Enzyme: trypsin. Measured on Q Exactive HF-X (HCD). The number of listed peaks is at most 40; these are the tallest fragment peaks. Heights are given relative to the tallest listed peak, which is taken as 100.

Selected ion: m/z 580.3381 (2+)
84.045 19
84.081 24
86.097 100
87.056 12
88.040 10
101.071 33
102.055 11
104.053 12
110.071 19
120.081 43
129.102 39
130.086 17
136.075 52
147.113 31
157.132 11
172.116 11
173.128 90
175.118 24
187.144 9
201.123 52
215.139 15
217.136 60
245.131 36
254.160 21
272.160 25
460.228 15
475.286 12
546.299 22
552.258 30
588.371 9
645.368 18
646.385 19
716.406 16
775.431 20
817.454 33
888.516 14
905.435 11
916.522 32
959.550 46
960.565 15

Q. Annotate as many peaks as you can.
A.
* 175.118 = y1
* 646.385 = y6
* 775.431 = y7
* 888.516 = y8
* 959.550 = y9
* 201.123 = b2
* 272.160 = b3
* 173.128 = a2
* 84.045 = immonium E-H2O
* 86.097 = immonium L/I
* 102.055 = immonium E

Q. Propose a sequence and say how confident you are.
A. TVALETSVIAR
Certainty: firm, 99%

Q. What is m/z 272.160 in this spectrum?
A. m/z 272.160 is labelled b3, which refers to the first 3 residues (TVA), charge 1+.

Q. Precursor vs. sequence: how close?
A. Error in ppm: +0.7 (calculated m/z 580.3377).

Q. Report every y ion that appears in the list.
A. y1, y6, y7, y8 and y9.

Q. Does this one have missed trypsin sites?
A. No missed cleavages.